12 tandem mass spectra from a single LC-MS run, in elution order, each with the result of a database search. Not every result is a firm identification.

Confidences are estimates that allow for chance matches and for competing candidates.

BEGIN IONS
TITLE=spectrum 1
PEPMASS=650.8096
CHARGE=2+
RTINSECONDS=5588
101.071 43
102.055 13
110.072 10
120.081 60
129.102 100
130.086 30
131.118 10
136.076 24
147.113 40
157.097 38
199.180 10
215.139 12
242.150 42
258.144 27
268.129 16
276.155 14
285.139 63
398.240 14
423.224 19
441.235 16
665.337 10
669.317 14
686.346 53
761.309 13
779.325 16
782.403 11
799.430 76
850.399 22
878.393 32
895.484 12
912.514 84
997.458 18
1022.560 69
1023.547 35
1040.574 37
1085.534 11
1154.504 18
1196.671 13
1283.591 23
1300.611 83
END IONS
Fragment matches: 147.113: y1 +K; 276.155: y2 +E; 423.224: y3 +F; 779.325: b6; 878.393: b7 +V; 1154.504: b9 +FE; 129.102: y1-H2O; 130.086: y1-NH3; 258.144: y2-H2O; 761.309: b6-H2O; 850.399: a7; 1300.611: precursor; 102.055: immonium E; 120.081: immonium F
Proposed sequence: [Carbamyl]-RNC[Carbamidomethyl]FASVFEK
How sure: 0.25
Not ruled out: anything else, 0.75

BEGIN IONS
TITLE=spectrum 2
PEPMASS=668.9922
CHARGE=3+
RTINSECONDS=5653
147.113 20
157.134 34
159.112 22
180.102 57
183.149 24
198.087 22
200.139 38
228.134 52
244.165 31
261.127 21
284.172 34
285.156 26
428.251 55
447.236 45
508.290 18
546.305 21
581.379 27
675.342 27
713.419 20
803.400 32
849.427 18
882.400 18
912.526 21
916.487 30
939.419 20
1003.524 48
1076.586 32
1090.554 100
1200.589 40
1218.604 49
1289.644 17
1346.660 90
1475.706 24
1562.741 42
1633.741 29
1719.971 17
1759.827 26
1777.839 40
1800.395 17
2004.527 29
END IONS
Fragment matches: 147.113: y1 +K; 284.172: y2 +H; 447.236: y3 +Y; 546.305: y4 +V; 675.342: y5 +E; 803.400: y6 +Q; 916.487: y7 +L; 1003.524: y8 +S; 1090.554: y9 +S; 1218.604: y10 +Q; 1289.644: y11 +A; 1346.660: y12 +G; 1475.706: y13 +E; 1562.741: y14 +S; 1777.839: y17 +GSA; 228.134: b2 +[Carbamyl]-AI; 285.156: b3 +G; 1200.589: y10-H2O; 1759.827: y17-H2O; 200.139: a2
Proposed sequence: [Carbamyl]-AIGSASEGAQSSLQEVYHK
How sure: 0.80
Not ruled out: anything else, 0.20

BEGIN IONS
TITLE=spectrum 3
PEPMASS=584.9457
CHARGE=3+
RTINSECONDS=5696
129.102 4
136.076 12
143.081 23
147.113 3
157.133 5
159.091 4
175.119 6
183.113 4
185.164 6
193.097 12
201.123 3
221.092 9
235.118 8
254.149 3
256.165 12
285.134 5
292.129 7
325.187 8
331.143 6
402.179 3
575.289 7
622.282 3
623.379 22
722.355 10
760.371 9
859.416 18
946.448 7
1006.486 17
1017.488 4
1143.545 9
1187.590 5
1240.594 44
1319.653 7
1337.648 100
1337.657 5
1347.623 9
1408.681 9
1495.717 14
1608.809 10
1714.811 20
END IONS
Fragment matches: 175.119: y1 +R; 760.371: y6; 946.448: y7 +W; 1017.488: y8 +A; 1187.590: y10 +GL; 1347.623: y11 +C[Carbamidomethyl]; 221.092: b2 +GY; 292.129: b3 +A; 193.097: a2; 136.076: immonium Y; 159.091: immonium W
Proposed sequence: GYAIC[Carbamidomethyl]GLAWHPTYSR picked at isotope +1
How sure: 0.90

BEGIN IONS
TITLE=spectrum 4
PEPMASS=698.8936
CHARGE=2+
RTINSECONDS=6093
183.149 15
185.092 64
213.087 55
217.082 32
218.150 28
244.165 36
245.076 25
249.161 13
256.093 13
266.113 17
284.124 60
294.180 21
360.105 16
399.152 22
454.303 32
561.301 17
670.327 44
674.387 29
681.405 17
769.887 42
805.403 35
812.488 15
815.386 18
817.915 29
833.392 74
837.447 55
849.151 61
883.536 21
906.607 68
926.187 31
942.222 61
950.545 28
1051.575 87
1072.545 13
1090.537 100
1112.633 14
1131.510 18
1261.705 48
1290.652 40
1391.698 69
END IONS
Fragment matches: 244.165: y2 +PK; 454.303: y4 +PI; 812.488: y8; 1112.633: y11 +TQA
Proposed sequence: [Carbamyl]-LQTQASATVPIPK
How sure: 0.40
Not ruled out: anything else, 0.60

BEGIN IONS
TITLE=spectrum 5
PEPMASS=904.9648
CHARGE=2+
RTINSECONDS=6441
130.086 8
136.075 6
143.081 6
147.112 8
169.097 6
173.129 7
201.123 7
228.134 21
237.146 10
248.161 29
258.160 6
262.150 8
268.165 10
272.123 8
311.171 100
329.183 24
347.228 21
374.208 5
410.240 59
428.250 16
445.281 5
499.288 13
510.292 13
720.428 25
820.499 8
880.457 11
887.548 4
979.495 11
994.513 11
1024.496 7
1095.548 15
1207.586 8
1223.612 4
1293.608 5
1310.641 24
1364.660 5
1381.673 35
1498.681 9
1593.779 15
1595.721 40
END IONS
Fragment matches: 147.112: y1 +K; 248.161: y2 +T; 347.228: y3 +V; 510.292: y4 +Y; 720.428: y6 +PL; 880.457: y7 +C[Carbamidomethyl]; 994.513: y8 +N; 1095.548: y9 +T; 1223.612: y10 +Q; 1310.641: y11 +S; 1381.673: y12 +A; 228.134: b2 +[Carbamyl]-AI; 329.183: b3 +T; 428.250: b4 +V; 499.288: b5 +A; 130.086: y1-NH3; 1293.608: y11-NH3; 1364.660: y12-NH3; 311.171: b3-H2O; 410.240: b4-H2O; 173.129: int TV-CO; 201.123: int TV; 374.208: int PLY; 136.075: immonium Y
Proposed sequence: [Carbamyl]-AITVASQTNC[Carbamidomethyl]PLYVTK
How sure: 0.85
Not ruled out: anything else, 0.15

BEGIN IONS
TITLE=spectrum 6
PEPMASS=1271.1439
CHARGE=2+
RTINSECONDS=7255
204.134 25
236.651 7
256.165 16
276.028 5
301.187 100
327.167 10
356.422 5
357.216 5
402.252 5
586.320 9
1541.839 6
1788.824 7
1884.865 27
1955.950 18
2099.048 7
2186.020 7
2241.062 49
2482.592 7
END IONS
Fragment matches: 204.134: y2 +GK; 301.187: y3 +P; 586.320: y6 +GLD; 256.165: b2 +[Carbamyl]-VL; 357.216: b3 +T; 1955.950: b17; 327.167: int PTQ
Proposed sequence: [Carbamyl]-VLTPTQVMNRPSSISWDGLDPGK
How sure: 0.35
Not ruled out: anything else, 0.65

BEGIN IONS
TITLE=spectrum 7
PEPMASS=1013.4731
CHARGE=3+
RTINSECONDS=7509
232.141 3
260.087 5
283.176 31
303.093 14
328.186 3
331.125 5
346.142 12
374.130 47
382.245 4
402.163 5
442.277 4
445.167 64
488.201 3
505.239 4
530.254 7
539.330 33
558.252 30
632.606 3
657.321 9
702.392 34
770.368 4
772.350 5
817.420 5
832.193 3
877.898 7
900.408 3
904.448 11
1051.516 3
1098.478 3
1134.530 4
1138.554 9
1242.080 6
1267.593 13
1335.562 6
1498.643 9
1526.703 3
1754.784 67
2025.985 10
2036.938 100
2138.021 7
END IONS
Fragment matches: 232.141: y2 +GR; 442.277: y4 +PL; 539.330: y5 +P; 702.392: y6 +Y; 817.420: y7 +D; 904.448: y8 +S; 1051.516: y9 +F; 1138.554: y10 +S; 1267.593: y11 +E; 1526.703: y13 +C[Carbamidomethyl]V; 1754.784: y15 +PM; 877.898: y15++; 2036.938: y18 +PGK; 303.093: b3 +[Carbamyl]-SGD; 374.130: b4 +A; 445.167: b5 +A; 558.252: b6 +I; 657.321: b7 +V; 772.350: b8 +D; 530.254: a6; 283.176: int PGK; 328.186: int IVD; 346.142: int VDM; 382.245: int VPGK; 488.201: int PMC[Carbamidomethyl]V
Proposed sequence: [Carbamyl]-SGDAAIVDMVPGKPMC[Carbamidomethyl]VESFSDYPPLGR
How sure: 0.90

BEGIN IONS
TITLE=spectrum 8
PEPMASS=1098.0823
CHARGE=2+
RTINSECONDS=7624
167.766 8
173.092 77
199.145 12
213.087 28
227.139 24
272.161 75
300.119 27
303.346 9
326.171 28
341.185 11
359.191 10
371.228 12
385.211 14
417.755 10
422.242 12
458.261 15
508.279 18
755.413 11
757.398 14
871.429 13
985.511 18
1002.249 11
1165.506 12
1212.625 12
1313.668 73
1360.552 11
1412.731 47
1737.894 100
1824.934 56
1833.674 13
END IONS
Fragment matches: 871.429: y7; 1212.625: y10 +IDL; 1313.668: y11 +T; 1412.731: y12 +V; 1737.894: y15 +PDI; 1824.934: y16 +S; 173.092: b2 +TA; 272.161: b3 +V; 371.228: b4 +V; 458.261: b5 +S; 199.145: int VV; 213.087: int PD; 300.119: int SPD; 326.171: int PDI
Proposed sequence: TAVVSPDIVTIDLNTFQFSK
How sure: 0.90

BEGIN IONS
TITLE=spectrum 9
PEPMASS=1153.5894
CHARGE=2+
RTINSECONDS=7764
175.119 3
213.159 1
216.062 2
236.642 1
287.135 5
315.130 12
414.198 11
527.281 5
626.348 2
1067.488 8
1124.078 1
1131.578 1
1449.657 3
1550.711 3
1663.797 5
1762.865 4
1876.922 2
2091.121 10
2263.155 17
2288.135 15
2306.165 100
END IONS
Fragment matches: 175.119: y1 +R; 1067.488: y10; 2091.121: y19; 216.062: b2 +[Carbamyl]-GD; 315.130: b3 +V; 414.198: b4 +V; 527.281: b5 +I; 626.348: b6 +V; 1449.657: y13-NH3; 1550.711: y14-NH3; 1663.797: y15-NH3; 1762.865: y16-NH3; 287.135: a3; 2306.165: precursor
Proposed sequence: [Carbamyl]-GDVVIVLTGWRPGSGFTNTMR
How sure: 0.40
Not ruled out: anything else, 0.60

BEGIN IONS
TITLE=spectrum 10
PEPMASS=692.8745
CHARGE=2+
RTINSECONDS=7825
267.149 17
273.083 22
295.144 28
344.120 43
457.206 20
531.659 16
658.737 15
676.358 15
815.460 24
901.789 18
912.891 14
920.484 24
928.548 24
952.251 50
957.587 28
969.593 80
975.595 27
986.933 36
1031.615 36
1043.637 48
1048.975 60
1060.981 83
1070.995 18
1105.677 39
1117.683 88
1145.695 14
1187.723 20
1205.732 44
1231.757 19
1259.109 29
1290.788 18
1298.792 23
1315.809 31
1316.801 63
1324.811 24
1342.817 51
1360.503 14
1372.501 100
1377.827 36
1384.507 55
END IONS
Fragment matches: 815.460: y7; 928.548: y8 +L; 273.083: b2 +[Carbamyl]-DN; 344.120: b3 +A; 457.206: b4 +L
Proposed sequence: [Carbamyl]-DNALLAQLIQDK
How sure: 0.35
Not ruled out: anything else, 0.65

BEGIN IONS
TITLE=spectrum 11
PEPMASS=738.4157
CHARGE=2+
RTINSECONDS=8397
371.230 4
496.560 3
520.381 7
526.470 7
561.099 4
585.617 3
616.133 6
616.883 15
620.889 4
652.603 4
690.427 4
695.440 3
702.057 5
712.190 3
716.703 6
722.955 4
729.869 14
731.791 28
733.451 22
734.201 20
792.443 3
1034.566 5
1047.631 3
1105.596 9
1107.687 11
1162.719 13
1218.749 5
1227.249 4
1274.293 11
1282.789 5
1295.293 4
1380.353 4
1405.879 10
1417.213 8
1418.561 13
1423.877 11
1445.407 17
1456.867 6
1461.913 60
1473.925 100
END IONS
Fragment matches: 792.443: y6; 1034.566: y8 +EL; 1105.596: y9 +A; 371.230: b3 +[Carbamyl]-LTL
Proposed sequence: [Carbamyl]-LTLAELNQVLYR
How sure: 0.40
Not ruled out: anything else, 0.60

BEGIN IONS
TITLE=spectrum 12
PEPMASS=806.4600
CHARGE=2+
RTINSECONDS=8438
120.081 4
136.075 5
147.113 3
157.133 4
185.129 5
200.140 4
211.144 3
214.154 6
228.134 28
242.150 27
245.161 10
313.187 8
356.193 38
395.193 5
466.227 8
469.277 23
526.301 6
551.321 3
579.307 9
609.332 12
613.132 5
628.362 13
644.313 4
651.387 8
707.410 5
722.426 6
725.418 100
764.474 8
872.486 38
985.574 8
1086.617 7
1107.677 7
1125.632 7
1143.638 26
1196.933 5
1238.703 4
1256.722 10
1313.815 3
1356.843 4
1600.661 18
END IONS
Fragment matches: 147.113: y1 +K; 628.362: y6; 725.418: y7 +P; 872.486: y8 +F; 985.574: y9 +L; 1086.617: y10 +T; 1143.638: y11 +G; 1256.722: y12 +L; 228.134: b2 +[Carbamyl]-AL; 356.193: b3 +Q; 469.277: b4 +L; 526.301: b5 +G; 707.410: y7-H2O; 1125.632: y11-H2O; 1238.703: y12-H2O; 609.332: b6-H2O; 200.140: a2; 157.133: int AL-CO; 185.129: int AL; 214.154: int LQ-CO; 242.150: int LQ; 395.193: int PPAE; 466.227: int PPAEA; 120.081: immonium F
Proposed sequence: [Carbamyl]-ALQLGTLFPPAEALK
How sure: 0.90

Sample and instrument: The sample is from Rattus norvegicus. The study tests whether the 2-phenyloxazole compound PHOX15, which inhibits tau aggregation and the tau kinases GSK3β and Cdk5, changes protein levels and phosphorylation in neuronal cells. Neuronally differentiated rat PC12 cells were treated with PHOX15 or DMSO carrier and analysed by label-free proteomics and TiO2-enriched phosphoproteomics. Proteins were cut into peptides with trypsin. Which instrument? Q Exactive.